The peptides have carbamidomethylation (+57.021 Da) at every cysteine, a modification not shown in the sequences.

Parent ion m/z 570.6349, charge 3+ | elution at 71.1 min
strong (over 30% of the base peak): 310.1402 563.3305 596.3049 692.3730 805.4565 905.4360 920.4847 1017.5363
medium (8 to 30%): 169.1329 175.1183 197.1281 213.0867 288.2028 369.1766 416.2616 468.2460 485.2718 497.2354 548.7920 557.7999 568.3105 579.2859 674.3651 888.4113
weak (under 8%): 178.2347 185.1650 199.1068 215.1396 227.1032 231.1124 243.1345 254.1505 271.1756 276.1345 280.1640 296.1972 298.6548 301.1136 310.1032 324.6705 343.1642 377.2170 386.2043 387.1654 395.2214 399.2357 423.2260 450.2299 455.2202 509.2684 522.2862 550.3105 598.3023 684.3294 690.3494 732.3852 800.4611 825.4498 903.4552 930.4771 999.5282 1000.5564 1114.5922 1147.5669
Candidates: {"VPVGDQPPDIEFQIR": "99%"}
Error: +2.6 ppm | Intensity explained: 83% | Backbone bonds with an ion: 12 of 14 | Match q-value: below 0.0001 | Protein match: Dynamin-1 (Dnm1, P39053) | Species: Mus musculus | Observed mass: 1708.883 Da | Order not fixed by the main ion series: V1-P2, G4-D5
Fragment matches: 169.1329 (a2), 175.1183 (y1), 197.1281 (b2), 213.0867 (int PD), 215.1396 (int IE-CO), 243.1345 (int IE), 254.1505 (int PVG), 271.1756 (y2-NH3), 276.1345 (int FQ), 288.2028 (y2), 296.1972 (b3), 301.1136 (int GDQ), 310.1402 (int PPD), 369.1766 (int PVGD), 399.2357 (y3-NH3), 416.2616 (y3), 423.2260 (int PPDI), 450.2299 (b5-H2O), 468.2460 (b5), 497.2354 (int PVGDQ), 509.2684 (y8^2), 548.7920 (y9-H2O^2), 557.7999 (y9^2), 563.3305 (y4), 568.3105 (a6), 596.3049 (b6), 674.3651 (y5-H2O), 692.3730 (y5), 805.4565 (y6), 888.4113 (b9-NH3), 903.4552 (y7-NH3), 905.4360 (b9), 920.4847 (y7), 999.5282 (y8-H2O), 1017.5363 (y8), 1114.5922 (y9), 1147.5669 (b11)

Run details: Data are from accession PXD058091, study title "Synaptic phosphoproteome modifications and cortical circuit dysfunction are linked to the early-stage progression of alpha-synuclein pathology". The sample was sourced from Mus musculus. Protein cleavage by trypsin. The instrument was Orbitrap Fusion Lumos, and the fragmentation method was HCD.